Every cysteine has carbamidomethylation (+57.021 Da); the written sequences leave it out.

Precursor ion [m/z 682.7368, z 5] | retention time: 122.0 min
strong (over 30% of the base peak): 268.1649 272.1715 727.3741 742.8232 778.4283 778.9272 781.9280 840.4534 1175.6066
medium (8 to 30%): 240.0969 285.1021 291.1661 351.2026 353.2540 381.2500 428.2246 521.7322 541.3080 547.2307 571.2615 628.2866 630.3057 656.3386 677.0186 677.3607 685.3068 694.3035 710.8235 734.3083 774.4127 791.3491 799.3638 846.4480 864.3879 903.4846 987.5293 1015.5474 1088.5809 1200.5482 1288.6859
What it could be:
1. HM(+15.99)YVFPHNVNNDLEQPGLLSTFIADLHSGK | very high, 99%
Modified residues: oxidation on M2
Formula: C153H229N41O46S
Bond coverage: 21 of 29
Species: Mytilus edulis
Neutral mass: 3408.648 Da
Labelled peaks:
  268.1649 internal PGL
  285.1021 b2
  291.1661 y3
  381.2500 internal PGLL
  428.2246 y4
  521.7322 b8²⁺
  541.3080 y5
  547.2307 b4
  571.2615 b9²⁺
  628.2866 b10²⁺
  630.3057 b5-CH4SO
  656.3386 y6
  685.3068 b11²⁺
  694.3035 b5
  727.3741 y7
  734.3083 b12-NH3²⁺
  742.8232 b12²⁺
  778.4283 y15²⁺
  778.9272 y15²⁺ iso1
  791.3491 b6
  799.3638 b13²⁺
  840.4534 y8
  987.5293 y9
  1088.5809 y10
  1175.6066 y11
  1288.6859 y12

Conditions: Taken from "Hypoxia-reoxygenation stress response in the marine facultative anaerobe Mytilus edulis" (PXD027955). The sample derives from Mytilus edulis. Conditions of this sample: material: digestive gland mitochondria; extract: phosphoprotein enrichment; treatment: normoxic control. Proteins were proteolysed with trypsin. MS instrument: Q Exactive.